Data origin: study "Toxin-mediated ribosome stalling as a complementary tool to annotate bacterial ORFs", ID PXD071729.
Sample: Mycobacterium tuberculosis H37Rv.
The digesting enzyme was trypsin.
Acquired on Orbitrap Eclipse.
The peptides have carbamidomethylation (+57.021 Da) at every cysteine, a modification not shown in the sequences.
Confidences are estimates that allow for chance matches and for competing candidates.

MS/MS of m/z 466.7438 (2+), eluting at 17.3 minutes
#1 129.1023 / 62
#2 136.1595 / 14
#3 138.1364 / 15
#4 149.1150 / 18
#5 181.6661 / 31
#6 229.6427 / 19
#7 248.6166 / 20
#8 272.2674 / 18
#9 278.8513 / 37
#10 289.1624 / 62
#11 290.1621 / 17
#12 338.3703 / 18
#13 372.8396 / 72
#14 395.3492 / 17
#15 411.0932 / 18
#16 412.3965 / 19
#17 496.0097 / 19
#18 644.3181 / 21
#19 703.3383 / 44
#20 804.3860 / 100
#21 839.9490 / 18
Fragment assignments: 289.1624 (y2+), 703.3383 (y6+), 804.3860 (y7+), 644.3181 (b6+)
Sequence: KTGELDNR (confidence 0.90)
Modified residues: none; Elemental formula: C37H65N13O15; Monoisotopic mass: 931.4723 Da; Mass error: +0.8 ppm; Explained intensity: 35%; Bonds covered: 3 of 7; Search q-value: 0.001; Protein match: Isocitrate dehydrogenase [NADP] 2 (icd-2, O53611); Location: 653-660; Organism: Mycobacterium tuberculosis; Measured neutral mass: 931.473 Da; Stretches of unproven order: G3-D6, N7-R8